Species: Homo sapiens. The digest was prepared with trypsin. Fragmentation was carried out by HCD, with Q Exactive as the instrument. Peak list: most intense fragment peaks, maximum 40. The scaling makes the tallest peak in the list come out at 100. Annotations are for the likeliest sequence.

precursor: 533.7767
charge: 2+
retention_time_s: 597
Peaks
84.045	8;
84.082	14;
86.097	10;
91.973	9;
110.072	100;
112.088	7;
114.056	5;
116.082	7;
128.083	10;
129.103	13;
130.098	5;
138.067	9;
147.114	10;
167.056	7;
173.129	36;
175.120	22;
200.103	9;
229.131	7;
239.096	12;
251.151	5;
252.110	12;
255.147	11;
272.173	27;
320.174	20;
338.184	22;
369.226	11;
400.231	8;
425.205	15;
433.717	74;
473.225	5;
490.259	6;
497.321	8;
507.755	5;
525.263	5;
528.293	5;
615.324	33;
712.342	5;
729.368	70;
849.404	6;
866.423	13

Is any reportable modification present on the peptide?
None.

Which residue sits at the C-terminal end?
R, arginine.

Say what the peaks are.
175.120 is y1 +R, 272.173 is y2 +P, 400.231 is y3 +Q, 528.293 is y4 +Q, 615.324 is y5 +S, 729.368 is y6 +N, 866.423 is y7 +H, 433.717 is y7(2+), 490.259 is y8(2+) +I, 338.184 is b3 +SIH, 255.147 is y2-NH3, 712.342 is y6-NH3, 849.404 is y7-NH3, 425.205 is y7-NH3(2+), 320.174 is b3-H2O, 173.129 is a2, 525.263 is parent-NH3(2+), 251.151 is internal IH, 252.110 is internal HN, 84.045 is immonium Q-NH3, 86.097 is immonium L/I, 110.072 is immonium H, 112.088 is immonium R-NH3

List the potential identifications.
SIHNSQQPR
Certainty: 0.99